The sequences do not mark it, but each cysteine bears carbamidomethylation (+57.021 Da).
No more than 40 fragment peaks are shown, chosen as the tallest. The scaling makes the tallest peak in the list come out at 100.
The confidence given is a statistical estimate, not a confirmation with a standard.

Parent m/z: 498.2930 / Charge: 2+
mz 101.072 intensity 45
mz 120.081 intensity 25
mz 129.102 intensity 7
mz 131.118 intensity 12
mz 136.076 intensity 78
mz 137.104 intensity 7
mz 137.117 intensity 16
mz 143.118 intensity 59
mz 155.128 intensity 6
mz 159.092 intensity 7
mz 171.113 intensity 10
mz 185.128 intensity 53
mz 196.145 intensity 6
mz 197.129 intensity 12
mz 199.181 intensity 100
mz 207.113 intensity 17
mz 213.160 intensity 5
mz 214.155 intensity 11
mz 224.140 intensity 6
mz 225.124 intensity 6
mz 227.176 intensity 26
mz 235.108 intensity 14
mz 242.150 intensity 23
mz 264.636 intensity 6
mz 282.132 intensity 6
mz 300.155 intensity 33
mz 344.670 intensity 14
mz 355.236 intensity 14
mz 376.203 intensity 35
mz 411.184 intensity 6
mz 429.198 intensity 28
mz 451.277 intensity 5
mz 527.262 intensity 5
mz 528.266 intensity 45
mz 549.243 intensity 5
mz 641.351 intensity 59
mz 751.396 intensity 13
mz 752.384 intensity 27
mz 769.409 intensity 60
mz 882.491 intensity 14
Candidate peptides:
- LLQLVEDR[+10.0083] (0.99)
Share of listed intensity explained: 65%; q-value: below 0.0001; Source protein: Probable ATP-dependent RNA helicase DDX5 (DDX5, P17844); Location: 471-478; Order taken from the database: none
Explained peaks: 101.07 -> Imm-Q, 185.13 -> y1+, 199.18 -> a2+, 213.16 -> internal-LV, 214.16 -> internal-LQ-CO, 227.18 -> b2+, 242.15 -> internal-LQ, 264.64 -> y4++, 300.16 -> y2+, 355.24 -> b3+, 376.20 -> y6-H2O++, 411.18 -> y3-H2O+, 429.20 -> y3+, 528.27 -> y4+, 641.35 -> y5+, 751.40 -> y6-H2O+, 752.38 -> y6-NH3+, 769.41 -> y6+, 882.49 -> y7+

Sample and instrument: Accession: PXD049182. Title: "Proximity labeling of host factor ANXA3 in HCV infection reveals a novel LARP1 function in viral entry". Sample conditions: organism: Homo sapiens; hepatitis C virus; strain: Huh7.5; material: cell lysate streptavidin pull-down; extract: biotinylated proteins, streptavidin enrichment, in-gel trypsin digest. Enzymatic digestion was performed using trypsin. MS/MS on Q Exactive, fragmentation by HCD.